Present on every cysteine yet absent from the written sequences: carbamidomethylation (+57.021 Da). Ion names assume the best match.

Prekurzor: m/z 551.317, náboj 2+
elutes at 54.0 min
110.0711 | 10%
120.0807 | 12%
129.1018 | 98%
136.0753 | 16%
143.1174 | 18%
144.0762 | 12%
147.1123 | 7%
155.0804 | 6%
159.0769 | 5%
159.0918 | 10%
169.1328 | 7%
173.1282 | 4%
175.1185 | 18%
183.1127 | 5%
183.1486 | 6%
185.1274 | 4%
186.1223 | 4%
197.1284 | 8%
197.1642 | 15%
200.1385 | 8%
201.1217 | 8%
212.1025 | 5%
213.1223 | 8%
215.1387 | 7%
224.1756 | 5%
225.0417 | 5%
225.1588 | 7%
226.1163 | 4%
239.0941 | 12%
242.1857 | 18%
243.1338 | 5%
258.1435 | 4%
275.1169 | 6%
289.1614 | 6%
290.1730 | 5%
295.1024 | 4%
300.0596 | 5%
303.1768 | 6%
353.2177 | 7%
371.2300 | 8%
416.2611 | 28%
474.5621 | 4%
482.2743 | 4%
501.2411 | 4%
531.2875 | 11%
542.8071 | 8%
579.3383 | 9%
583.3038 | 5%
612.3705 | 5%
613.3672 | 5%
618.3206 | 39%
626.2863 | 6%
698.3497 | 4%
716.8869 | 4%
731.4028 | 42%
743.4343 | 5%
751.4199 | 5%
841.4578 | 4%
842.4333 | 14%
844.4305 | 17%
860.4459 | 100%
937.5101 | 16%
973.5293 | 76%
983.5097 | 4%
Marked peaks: 175.12 is y1 +R, 303.18 is y3 +AG, 416.26 is y4 +I, 531.29 is y5 +D, 618.32 is y6 +S, 731.40 is y7 +L, 860.45 is y8 +E, 973.53 is y9 +L, 242.19 is b2 +KL, 371.23 is b3 +E, 842.43 is y8-H2O, 224.18 is b2-H2O, 225.16 is b2-NH3, 353.22 is b3-H2O, 542.81 is precursor-NH3(2+), 173.13 is internal LS-CO, 183.11 is internal LS-H2O, 185.13 is internal IA, 201.12 is internal LS, 215.14 is internal LE-CO, 243.13 is internal LE
Possible identities: {"KLELSDIAGR": "almost certain, 99%"}
Mods: none
Chemical formula: C47H84N14O16
Monoisotopic mass: 1100.6190 Da
Matched intensity: 51%
Backbone bonds with an ion: 8 of 9
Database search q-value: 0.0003
Precursor neutral mass: 1100.619 Da
Order not shown by the fragments: A8-G9

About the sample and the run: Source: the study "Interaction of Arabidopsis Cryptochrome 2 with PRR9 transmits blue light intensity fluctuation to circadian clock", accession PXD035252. The sample analysed here came from Arabidopsis thaliana. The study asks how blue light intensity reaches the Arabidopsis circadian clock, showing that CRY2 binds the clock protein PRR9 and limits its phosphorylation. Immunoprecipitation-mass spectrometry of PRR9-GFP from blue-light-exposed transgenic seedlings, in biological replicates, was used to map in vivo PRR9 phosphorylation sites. The proteins were cleaved with trypsin. For these measurements the instrument was Orbitrap Fusion Lumos and fragmentation was done by HCD.